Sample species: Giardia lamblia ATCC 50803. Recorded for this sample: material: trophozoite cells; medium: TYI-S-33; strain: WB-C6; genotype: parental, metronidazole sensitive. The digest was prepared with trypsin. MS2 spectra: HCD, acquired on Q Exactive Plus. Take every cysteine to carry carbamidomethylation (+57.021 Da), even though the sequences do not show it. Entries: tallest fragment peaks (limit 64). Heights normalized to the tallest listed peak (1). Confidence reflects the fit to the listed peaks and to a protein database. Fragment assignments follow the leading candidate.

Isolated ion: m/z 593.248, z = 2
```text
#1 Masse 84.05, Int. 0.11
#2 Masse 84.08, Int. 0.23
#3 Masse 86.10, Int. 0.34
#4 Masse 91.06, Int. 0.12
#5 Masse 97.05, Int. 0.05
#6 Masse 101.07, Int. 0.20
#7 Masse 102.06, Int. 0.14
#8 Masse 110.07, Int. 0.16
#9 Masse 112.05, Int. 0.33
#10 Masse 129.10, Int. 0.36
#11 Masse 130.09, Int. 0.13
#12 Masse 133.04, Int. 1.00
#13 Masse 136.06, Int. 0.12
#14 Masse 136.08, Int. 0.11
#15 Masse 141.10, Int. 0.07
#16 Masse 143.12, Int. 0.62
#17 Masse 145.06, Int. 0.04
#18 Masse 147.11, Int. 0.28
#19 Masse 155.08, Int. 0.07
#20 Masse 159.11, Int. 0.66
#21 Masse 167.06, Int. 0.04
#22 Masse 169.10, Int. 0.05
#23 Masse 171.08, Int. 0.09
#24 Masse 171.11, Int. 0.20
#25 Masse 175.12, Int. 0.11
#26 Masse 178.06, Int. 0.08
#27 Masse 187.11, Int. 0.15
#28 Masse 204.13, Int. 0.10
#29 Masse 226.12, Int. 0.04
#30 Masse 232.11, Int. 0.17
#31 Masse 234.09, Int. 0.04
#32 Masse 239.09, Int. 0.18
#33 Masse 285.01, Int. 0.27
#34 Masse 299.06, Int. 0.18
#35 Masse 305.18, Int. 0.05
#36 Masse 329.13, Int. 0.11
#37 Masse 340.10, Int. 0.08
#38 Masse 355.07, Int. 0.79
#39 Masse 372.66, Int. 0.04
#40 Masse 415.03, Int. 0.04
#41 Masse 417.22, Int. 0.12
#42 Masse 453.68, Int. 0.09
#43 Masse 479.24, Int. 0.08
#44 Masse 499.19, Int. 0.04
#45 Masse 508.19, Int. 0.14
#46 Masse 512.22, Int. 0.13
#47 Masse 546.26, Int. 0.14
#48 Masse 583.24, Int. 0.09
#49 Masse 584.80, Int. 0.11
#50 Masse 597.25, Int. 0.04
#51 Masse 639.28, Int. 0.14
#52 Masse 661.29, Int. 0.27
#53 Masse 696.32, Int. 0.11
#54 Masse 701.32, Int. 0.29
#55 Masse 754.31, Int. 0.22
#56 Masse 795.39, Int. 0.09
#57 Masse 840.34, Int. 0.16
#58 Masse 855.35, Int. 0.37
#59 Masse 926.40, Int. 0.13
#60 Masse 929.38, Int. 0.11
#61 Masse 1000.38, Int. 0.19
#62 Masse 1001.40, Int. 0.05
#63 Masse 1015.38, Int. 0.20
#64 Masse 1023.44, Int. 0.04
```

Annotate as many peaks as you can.
- y1 +K, 147.11
- y2 +G, 204.13
- y3 +T, 305.18
- y5 +SS, 479.24
- y6 +C, 639.28
- y7 +D, 754.31
- y8 +T, 855.35
- y9 +C, 1015.38
- y9++, 508.19
- b2 +GL, 171.11
- y1-H2O, 129.10
- y1-NH3, 130.09
- y2-NH3, 187.11
- y9-H2O++, 499.19
- a2, 143.12
- imm(K-NH3), 84.08
- imm(L/I), 86.10
- imm(C(cam)), 133.04

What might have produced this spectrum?
GLCTDCSSTGK
Confidence: firm, 99%

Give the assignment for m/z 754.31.
Assignment for m/z 754.31: y7, i.e. the last 7 residues (DCSSTGK), charge 1+.

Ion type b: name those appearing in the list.
b2.

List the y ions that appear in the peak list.
y1, y2, y3, y5, y6, y7, y8 and y9.